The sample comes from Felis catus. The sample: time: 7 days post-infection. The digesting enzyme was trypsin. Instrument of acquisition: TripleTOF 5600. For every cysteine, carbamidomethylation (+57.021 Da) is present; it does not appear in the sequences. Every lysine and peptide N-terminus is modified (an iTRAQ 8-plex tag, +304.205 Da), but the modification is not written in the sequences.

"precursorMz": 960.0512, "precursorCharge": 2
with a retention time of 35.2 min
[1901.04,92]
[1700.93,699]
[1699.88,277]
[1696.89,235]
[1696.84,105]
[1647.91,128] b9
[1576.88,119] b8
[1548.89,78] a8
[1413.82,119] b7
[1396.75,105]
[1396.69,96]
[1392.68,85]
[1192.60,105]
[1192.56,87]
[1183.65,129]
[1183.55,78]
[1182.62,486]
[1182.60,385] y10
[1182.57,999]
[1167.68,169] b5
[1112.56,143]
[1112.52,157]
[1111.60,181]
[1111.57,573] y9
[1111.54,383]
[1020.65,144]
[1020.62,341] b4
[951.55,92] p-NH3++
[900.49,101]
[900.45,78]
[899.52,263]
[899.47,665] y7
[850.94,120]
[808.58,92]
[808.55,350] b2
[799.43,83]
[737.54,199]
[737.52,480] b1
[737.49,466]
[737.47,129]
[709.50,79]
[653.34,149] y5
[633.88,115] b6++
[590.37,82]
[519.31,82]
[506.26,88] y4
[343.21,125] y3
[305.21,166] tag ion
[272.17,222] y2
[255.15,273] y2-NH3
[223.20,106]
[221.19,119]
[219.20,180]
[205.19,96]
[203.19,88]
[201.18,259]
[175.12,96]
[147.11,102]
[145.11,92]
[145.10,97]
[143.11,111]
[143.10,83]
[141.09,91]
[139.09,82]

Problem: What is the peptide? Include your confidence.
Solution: KAPDFVFYAPR (0.99)